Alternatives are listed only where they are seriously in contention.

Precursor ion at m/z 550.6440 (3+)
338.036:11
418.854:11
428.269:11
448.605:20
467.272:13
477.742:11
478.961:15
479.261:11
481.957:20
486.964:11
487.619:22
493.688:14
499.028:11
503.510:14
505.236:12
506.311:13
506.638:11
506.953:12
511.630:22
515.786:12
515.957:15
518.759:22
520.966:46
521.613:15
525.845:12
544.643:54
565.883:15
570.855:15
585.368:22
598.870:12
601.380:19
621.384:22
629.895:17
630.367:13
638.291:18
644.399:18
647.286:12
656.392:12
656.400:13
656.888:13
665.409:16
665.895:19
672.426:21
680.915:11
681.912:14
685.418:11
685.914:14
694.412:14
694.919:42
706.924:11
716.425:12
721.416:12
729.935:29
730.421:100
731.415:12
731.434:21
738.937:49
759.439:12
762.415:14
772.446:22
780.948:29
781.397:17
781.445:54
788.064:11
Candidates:
- (ac)-MFAKLKKKIAEETA (prob. 90%)
Monoisotopic mass: 1648.9222 Da; Explained intensity: 38%; Bond coverage: 7 of 13; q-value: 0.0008; Source protein: Golgin subfamily A member 1 (Golga1, Q9CW79); Residues: 1-14; Taxon: Mus musculus; Order not fixed by the main ion series: K4-A10
Fragment annotation: {"629.895": "y11^2+", "665.409": "y12^2+", "738.937": "y13^2+", "601.380": "b10^2+", "665.895": "b11^2+", "730.421": "b12^2+", "780.948": "b13^2+", "621.384": "y11-17^2+", "656.400": "y12-18^2+", "729.935": "y13-18^2+", "656.888": "b11-18^2+", "721.416": "b12-18^2+", "772.446": "b13-17^2+", "544.643": "p-18^3+", "781.445": "b13^2+ isotope"}

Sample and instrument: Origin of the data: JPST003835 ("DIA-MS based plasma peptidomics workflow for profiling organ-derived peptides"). organism=Mus musculus. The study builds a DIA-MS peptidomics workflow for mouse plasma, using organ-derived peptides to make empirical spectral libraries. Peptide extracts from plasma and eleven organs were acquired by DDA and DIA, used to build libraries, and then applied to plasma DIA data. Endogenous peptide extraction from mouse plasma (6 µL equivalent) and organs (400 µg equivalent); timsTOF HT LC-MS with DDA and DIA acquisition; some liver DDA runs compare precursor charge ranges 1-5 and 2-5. Sample conditions: material: pancreas; extract: endogenous peptide extract. No enzymatic digestion preceded the measurement of these peptides. Instrument | timsTOF HT.